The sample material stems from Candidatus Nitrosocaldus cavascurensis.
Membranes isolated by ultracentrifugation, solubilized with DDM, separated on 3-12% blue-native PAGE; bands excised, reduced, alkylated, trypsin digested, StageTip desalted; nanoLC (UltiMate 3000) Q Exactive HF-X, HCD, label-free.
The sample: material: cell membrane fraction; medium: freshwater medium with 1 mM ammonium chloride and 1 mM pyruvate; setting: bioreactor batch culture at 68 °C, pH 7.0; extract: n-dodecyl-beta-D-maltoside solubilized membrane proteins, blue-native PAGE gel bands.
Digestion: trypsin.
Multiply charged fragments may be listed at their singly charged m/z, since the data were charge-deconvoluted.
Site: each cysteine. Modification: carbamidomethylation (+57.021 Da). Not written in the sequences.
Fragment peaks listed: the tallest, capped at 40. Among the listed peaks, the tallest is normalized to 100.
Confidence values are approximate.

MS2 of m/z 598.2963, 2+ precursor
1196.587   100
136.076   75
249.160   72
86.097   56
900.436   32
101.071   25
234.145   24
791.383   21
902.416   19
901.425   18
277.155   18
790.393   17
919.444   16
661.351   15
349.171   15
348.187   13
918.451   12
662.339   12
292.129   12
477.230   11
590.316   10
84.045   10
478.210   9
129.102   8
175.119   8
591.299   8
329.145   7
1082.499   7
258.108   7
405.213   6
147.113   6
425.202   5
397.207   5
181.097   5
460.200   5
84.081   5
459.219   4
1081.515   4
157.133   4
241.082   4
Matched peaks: 84.045: Imm-E-H2O | 84.081: Imm-K-NH3 | 86.097: Imm-L/I | 101.071: Imm-Q | 129.102: y1-H2O | 136.076: Imm-Y | 147.113: y1 | 234.145: y2 | 249.160: a2 | 258.108: internal QE | 277.155: b2 | 292.129: internal YQ | 329.145: internal QEA | 349.171: y3 | 405.213: b3 | 460.200: y4-H2O | 478.210: y4 | 591.299: y5 | 662.339: y6 | 791.383: y7 | 901.425: y8-H2O | 902.416: y8-NH3 | 919.444: y8 | 1082.499: y9
What it could be: {"LYQEALEN(+0.98)SK": "75%", "another sequence or form": "25%"}
Neutral mass: 1194.578 Da